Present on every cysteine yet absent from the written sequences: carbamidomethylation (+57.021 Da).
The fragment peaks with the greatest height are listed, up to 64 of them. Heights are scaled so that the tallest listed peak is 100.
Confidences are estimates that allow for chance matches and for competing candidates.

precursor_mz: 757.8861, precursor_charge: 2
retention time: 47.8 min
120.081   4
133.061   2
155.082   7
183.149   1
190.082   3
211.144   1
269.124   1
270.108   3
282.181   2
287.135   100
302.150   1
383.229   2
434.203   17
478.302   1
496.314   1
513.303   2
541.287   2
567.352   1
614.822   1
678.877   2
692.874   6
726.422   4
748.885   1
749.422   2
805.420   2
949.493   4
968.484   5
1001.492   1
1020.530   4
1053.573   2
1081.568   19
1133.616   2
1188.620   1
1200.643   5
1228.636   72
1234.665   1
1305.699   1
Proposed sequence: ATLTRDFYLFPGN, 99%
PTMs: none
Formula: C71H103N17O20
Monoisotopic mass: 1513.7565 Da
Cleavages seen: 6 of 12
Neutral mass: 1513.758 Da
Residues whose order the peaks leave open: A1-F7
Peak assignments:
y1+ +N	133.061
y2+ +G	190.082
y3+ +P	287.135
y4+ +F	434.203
b7+	805.420
b8+ +Y	968.484
b9+ +L	1081.568
b9++	541.287
b10+ +F	1228.636
b10++	614.822
y3-H2O+	269.124
y3-NH3+	270.108
b2-H2O+	155.082
a9+	1053.573
a10+	1200.643
prec-H2O++	748.885
internal FPG	302.150
imm(F)	120.081

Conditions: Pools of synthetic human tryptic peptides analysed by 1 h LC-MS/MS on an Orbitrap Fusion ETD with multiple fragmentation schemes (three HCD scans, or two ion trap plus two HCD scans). Recorded for this sample: run type: standard. The spectra were recorded with HCD fragmentation. Origin: chemical peptide synthesis.